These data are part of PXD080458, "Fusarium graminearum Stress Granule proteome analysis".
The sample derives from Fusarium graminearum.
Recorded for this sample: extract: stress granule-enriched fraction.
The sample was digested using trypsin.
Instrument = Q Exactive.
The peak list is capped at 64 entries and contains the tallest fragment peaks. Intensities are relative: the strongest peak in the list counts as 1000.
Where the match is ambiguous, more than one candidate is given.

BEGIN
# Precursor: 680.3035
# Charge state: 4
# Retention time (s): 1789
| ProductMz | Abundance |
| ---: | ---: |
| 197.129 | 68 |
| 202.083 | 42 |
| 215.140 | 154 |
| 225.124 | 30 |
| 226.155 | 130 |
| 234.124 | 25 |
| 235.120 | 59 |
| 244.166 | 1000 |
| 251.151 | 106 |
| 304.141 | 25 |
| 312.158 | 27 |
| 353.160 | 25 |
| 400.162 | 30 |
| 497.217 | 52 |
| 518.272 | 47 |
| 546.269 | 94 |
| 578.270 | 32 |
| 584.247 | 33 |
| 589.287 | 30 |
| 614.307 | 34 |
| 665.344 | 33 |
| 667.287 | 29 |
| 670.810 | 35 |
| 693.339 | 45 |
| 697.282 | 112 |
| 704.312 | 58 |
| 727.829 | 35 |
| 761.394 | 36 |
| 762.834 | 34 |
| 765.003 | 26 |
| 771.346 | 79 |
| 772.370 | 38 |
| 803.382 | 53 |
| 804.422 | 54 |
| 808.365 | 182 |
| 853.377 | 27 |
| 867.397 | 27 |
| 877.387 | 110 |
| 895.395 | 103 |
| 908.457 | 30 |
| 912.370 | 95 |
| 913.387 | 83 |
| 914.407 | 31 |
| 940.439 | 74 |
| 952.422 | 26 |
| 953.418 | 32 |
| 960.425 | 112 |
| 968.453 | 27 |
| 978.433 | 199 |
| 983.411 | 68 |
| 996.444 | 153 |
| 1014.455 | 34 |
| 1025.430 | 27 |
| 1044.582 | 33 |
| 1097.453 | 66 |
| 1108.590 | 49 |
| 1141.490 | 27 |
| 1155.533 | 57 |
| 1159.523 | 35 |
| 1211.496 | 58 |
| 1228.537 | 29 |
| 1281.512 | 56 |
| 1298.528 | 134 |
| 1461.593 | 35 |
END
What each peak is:
- int(SN), 202.083
- a2, 215.140
- b2-H2O, 225.124
- y2-H2O, 226.155
- int(PH), 235.120
- y2, 244.166
- b3-H2O, 312.158
- int(SQH), 353.160
- int(HFD), 400.162
- int(PHFD), 497.217
- b5-H2O, 546.269
- y10(2+), 578.270
- int(PHFDS), 584.247
- y5, 589.287
- y12(2+), 670.810
- b6-H2O, 693.339
- y6, 704.312
- y13(2+), 727.829
- y14-NH3(2+), 762.834
- y14(2+), 771.346
- y7, 803.382
- b7-H2O, 808.365
- b8-H2O, 895.395
- y8, 940.439
- b9-H2O, 996.444
- b9, 1014.455
- y10, 1155.533
Assignment: ELSPHFDSTYSNNASQHVDETDPK
Conf.: strong
Calculated mass: 2717.1841 Da; Mass error: +0.3 ppm; Explained intensity: 57%; Cleavages seen: 10 of 23; Stretches of unproven order: E1-T9, N13-A14, S15-Q16, E20-D22, P23-K24